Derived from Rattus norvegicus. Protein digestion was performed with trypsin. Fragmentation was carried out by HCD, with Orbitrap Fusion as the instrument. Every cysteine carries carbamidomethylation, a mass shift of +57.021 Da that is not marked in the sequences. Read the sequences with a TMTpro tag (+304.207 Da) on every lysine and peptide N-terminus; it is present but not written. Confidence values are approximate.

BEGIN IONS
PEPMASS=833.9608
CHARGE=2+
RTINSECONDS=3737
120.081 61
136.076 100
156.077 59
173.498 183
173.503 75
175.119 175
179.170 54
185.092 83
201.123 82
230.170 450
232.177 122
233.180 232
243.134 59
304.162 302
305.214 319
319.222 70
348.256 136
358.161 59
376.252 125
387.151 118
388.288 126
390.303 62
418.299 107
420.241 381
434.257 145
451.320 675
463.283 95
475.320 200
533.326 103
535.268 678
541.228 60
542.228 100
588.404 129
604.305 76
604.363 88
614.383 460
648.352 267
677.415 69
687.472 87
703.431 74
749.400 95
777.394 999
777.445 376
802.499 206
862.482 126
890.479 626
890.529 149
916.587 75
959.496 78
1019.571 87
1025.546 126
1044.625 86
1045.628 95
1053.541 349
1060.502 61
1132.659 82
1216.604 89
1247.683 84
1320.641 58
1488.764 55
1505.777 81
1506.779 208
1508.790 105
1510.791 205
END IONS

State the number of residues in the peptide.
Number of residues: 8.

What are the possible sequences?
DDLELYYK (near certain, 99%)

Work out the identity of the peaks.
777.394 b4, 535.268 b2, 451.320 y1, 890.479 b5, 614.383 y2, 420.241 b1, 777.445 y3, 1053.541 b6, 305.214 tag ion, 648.352 b3, 890.529 y4, 862.482 a5, 1025.546 a6, 136.076 imm Y, 749.400 a4, 1216.604 b7, 1019.571 y5, 1247.683 y7, 1132.659 y6, 358.161 internal-DLE, 243.134 internal-LE

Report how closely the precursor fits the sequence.
Expected m/z 833.9628; deviation -2.4 ppm.

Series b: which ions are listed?
b1, b2, b3, b4, b5, b6 and b7.

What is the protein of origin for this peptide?
Conserved oligomeric Golgi complex subunit 2 (Cog2, A6KJ08), residues 47 to 54; it is shared, with other genes numbering 1.